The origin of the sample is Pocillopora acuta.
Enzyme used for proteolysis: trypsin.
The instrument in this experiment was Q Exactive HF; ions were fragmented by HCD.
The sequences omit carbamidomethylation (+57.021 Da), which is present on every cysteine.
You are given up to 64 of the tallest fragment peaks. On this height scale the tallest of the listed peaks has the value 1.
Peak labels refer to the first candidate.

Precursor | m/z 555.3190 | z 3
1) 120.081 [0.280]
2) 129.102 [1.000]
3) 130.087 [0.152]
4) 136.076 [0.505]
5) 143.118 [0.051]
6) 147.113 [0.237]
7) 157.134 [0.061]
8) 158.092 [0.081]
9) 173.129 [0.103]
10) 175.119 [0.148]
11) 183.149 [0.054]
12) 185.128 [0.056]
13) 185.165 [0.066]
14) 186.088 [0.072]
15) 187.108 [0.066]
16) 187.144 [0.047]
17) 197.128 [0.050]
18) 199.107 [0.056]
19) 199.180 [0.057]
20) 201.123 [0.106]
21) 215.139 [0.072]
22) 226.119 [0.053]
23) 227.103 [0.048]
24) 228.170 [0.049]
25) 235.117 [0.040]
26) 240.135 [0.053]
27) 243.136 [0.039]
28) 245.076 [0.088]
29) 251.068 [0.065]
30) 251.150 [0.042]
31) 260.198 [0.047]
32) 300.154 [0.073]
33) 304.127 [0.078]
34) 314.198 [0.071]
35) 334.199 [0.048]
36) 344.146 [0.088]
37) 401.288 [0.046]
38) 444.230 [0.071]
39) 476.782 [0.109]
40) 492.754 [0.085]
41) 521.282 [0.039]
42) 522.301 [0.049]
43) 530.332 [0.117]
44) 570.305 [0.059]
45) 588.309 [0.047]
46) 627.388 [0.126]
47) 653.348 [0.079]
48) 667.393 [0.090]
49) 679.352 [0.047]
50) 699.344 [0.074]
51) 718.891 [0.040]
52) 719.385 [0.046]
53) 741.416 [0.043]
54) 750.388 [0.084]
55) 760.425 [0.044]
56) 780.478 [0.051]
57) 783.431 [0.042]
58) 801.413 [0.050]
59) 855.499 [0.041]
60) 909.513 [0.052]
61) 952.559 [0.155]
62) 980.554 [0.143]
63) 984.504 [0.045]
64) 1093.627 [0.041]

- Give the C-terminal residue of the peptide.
  Lysine, written K.

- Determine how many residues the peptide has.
  It has 15 residues.

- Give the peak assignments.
  129.102 = y1-18 | 130.087 = y1-17 | 147.113 = y1 | 228.170 = b2 | 260.198 = y2 | 334.199 = y6(2+) | 530.332 = y5 | 653.348 = b12(2+) | 667.393 = y6 | 718.891 = y13(2+) | 780.478 = y7 | 909.513 = y8 | 980.554 = y9 | 1093.627 = y10

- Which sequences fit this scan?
  1. VKEDVIAELHGNVIK: 0.99

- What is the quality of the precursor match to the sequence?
  A theoretical m/z of 555.3174 puts the error at +2.8 ppm.

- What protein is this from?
  Annexin (pdam_00017851, A0A3M6TRE8, Pocillopora damicornis), residues 569 to 583.